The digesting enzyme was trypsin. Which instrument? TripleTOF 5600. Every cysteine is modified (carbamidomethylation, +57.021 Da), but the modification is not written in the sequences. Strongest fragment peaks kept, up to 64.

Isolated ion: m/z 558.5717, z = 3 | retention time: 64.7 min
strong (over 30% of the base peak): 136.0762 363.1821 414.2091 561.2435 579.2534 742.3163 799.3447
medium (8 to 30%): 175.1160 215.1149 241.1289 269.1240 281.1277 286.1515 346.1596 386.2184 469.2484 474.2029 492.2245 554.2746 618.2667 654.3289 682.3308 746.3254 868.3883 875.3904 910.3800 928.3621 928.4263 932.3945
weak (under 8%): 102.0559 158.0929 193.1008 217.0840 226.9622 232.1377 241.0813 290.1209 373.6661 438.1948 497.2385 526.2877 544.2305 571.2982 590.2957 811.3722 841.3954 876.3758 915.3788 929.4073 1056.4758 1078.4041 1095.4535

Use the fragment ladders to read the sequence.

The 3+ precursor ion, m/z 558.5717, has neutral mass 1672.693 Da.

With water plus a proton (19.018) as the starting point, the y ladder from the C-terminus reads:
y1 175.1160: +156.0982 = R
y2 232.1377: +57.0217 = G
y3 363.1821: +131.0444 = M
y4 492.2245: +129.0424 = E
y5 579.2534: +87.0289 = S
y6 742.3163: +163.0629 = Y
y7 799.3447: +57.0284 = G
Gap from the last y ion to MH+: 874.36 = a gap (residues unknown)

b series (read from the N-terminus; start 1.007, a proton):
b2 286.1515: +285.1442 = a gap (could be E + R, or V + W, in either order)
b3 414.2091: +128.0576 = Q
b4 561.2435: +147.0344 = M(+15.99)
b5 618.2667: +57.0232 = G
b6 746.3254: +128.0587 = Q
b 932.3945: +186.0691 = a gap (could be W, or A + D, or E + G, in either order)
b 1095.4535: +163.0590 = Y

From b 746.3254, y 799.3447 and the neutral mass: 129.04 = E

Partial sequence: <gap 285.1442>QM[Oxidation]GQEGYSEMGR.

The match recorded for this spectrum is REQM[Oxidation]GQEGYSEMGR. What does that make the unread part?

285.1442: RE, 285.144 by calculation
Total: 1672.693 Da calculated, 1672.693 Da from the precursor.

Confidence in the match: confident
Peaks accounted for:
175.1160 → y(1)
232.1377 → y(2)
363.1821 → y(3)
492.2245 → y(4)
579.2534 → y(5)
742.3163 → y(6)
799.3447 → y(7)
286.1515 → b(2)
414.2091 → b(3)
561.2435 → b(4)
281.1277 → b(4)++
618.2667 → b(5)
746.3254 → b(6)
373.6661 → b(6)++
438.1948 → b(7)++
932.3945 → b(8)
1095.4535 → b(9)
158.0929 → y(1)-NH3
215.1149 → y(2)-NH3
346.1596 → y(3)-NH3
910.3800 → y(8)-H2O
269.1240 → b(2)-NH3
682.3308 → b(6)-CH4SO
811.3722 → b(7)-CH4SO
868.3883 → b(8)-CH4SO
915.3788 → b(8)-NH3
386.2184 → a(3)
217.0840 → int(SE)
102.0559 → immonium E
136.0762 → immonium Y